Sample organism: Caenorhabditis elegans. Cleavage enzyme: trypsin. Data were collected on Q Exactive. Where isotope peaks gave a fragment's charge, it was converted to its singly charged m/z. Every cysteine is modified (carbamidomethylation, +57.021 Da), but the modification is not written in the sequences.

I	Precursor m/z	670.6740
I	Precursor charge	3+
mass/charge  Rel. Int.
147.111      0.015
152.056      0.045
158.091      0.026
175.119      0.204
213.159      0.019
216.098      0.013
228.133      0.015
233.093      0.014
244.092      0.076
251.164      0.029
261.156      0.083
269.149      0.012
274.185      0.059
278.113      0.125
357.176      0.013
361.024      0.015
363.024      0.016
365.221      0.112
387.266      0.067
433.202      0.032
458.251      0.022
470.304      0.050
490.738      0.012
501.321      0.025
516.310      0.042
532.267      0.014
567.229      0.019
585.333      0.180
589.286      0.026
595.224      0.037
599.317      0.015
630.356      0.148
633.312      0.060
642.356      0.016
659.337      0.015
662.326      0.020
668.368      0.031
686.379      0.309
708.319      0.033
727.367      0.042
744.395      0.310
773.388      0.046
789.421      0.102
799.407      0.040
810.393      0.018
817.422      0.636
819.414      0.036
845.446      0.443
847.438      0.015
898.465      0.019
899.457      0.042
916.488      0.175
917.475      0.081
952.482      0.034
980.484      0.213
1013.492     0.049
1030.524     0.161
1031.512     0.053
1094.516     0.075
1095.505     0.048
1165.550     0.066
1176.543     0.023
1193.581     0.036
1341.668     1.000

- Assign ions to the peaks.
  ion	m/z
y1 +R	175.12
y2 +V	274.19
y3 +L	387.27
y4 +E	516.31
y5 +N	630.36
y6 +N	744.40
y7 +T	845.45
y8 +A	916.49
y9 +N	1030.52
y10 +Y	1193.58
b4	470.30
b5 +D	585.33
b6 +T	686.38
b7 +M	817.42
b8 +Y	980.48
b8^2+	490.74
b9 +N	1094.52
b10 +A	1165.55
y1-NH3	158.09
y6-NH3	727.37
y8-H2O	898.47
y8-NH3	899.46
y9-NH3	1013.49
y10-NH3	1176.54
b6-H2O	668.37
b7-H2O	799.41
a7	789.42
a8	952.48
int(IV)	213.16
int(TN)	216.10
int(TM)	233.09
int(NE)	244.09
int(YN)	278.11
int(NEL)	357.18

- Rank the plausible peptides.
  1) TRIVDTMYNATNNELVR: 99%

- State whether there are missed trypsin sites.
  1, on the C-terminal side of R2.